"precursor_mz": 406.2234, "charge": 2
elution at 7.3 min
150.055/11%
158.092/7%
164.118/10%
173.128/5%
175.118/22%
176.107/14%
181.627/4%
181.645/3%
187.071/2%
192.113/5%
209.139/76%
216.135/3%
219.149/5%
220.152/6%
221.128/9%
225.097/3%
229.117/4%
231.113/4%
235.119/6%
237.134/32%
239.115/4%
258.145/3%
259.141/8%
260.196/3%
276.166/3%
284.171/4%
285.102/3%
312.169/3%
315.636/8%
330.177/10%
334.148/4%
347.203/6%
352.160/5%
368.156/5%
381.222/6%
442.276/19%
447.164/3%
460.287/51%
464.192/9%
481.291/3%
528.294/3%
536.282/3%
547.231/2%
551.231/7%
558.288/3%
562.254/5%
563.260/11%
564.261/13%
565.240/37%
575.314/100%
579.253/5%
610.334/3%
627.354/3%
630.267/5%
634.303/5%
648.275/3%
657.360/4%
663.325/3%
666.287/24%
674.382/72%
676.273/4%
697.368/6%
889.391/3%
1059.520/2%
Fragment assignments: y_1 +R = 175.118 | y_2 +T = 276.166 | y_3 +A = 347.203 | y_4 +I = 460.287 | y_5 +D = 575.314 | y_6 +V = 674.382 | b_2 +HV = 237.134 | b_3 +D = 352.160 | b_5 +IA = 536.282 | y_1-NH3 = 158.092 | y_2-NH3 = 259.141 | y_3-NH3 = 330.177 | y_4-H2O = 442.276 | y_5-NH3 = 558.288 | y_6-NH3 = 657.360 | b_3-H2O = 334.148 | a_2 = 209.139 | int. DI = 229.117
Leading candidate: HVDIATR
Assignment confidence: near certain
Competing matches: none
Calculated monoisotopic mass: 810.4348 Da | Intensity explained: 60% | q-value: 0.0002 | Protein match: Carboxypeptidase Y-deficient protein 8 (PEP8, P40335) | Protein's organism: Saccharomyces cerevisiae

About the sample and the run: Material from Saccharomyces cerevisiae was analysed. Sample conditions: strain: BY4741; material: isolated vacuoles; genotype: wild type; time: stationary phase. Digestion enzyme: trypsin. The spectra come from Orbitrap Eclipse, and fragmentation was by HCD.